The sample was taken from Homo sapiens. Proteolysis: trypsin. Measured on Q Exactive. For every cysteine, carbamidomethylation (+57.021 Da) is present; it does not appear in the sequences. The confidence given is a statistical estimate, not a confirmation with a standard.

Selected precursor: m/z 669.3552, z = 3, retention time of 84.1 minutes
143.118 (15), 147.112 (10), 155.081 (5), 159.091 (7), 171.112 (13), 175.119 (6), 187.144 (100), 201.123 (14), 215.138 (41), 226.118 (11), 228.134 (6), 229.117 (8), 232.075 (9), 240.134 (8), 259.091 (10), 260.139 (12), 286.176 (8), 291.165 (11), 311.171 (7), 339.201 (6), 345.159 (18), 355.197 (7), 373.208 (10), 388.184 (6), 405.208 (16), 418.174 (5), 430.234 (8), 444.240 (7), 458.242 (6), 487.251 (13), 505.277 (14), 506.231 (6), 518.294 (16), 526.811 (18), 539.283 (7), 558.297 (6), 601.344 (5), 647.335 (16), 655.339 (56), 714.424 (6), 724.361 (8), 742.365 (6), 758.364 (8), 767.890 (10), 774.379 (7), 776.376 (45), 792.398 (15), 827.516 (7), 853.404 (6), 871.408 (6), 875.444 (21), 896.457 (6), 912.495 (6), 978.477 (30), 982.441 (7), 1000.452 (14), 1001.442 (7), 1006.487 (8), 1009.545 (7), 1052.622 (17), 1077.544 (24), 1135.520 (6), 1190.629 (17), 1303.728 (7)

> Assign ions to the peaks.
147.112 y1, 155.081 int GP, 159.091 immonium W, 187.144 a2, 215.138 b2, 226.118 int PAG, 232.075 int CA, 286.176 b3, 345.159 int CAL, 355.197 b4-H2O, 373.208 b4, 388.184 y8-NH3^2+, 418.174 int ASVC, 430.234 y4, 458.242 int CALL, 487.251 y5, 539.283 y10^2+, 655.339 y7, 767.890 y14^2+, 774.379 y8-H2O, 792.398 y8, 896.457 y17^2+, 978.477 y9, 1077.544 y10, 1190.629 y11

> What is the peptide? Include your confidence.
- TLASVCALLVWHPAGPGEK (99%)
Probably co-isolated: VAGTGEGGLEEMVEELNSGK (3+), giving 171.112 b2, 228.134 b3, 291.165 y3, 405.208 y4, 518.294 y5, 647.335 y6, 776.376 y7, 871.408 b10, 875.444 y8, 1000.452 b11, 1006.487 y9